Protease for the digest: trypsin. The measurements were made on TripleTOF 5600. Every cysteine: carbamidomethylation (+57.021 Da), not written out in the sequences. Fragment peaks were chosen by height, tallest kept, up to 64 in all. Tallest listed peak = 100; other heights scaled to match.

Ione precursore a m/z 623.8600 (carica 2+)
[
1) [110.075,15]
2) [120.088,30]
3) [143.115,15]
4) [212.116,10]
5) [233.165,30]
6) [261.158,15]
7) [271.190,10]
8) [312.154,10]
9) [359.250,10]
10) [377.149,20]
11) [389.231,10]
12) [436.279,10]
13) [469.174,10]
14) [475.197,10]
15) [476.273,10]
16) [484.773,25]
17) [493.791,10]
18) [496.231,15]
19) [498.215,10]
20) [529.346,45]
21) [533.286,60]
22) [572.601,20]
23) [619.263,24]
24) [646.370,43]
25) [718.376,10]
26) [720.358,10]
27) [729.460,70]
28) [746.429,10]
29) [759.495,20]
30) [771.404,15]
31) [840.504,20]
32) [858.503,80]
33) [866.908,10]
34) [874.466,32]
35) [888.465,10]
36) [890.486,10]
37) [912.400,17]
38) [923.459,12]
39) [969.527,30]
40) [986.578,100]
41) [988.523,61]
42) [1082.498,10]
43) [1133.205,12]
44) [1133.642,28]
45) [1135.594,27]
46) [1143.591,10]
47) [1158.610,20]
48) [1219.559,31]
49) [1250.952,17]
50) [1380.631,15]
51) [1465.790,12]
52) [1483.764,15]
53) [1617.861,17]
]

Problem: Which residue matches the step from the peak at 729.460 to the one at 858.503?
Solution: Between the peaks lies a gap of 129.043, matching glutamate (E), for which the residue mass is 129.043.

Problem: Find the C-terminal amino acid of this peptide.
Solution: R (arginine).

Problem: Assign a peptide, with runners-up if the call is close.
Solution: IFQESIGLAIR - very high

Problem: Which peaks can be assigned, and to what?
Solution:
a2	233.165
b2	261.158
y9-H2O^2	484.773
y9^2	493.791
y5	529.346
b6	718.376
y7	729.460
y8-H2O	840.504
y8	858.503
b8	888.465
y9-NH3	969.527
y9	986.578
y10	1133.642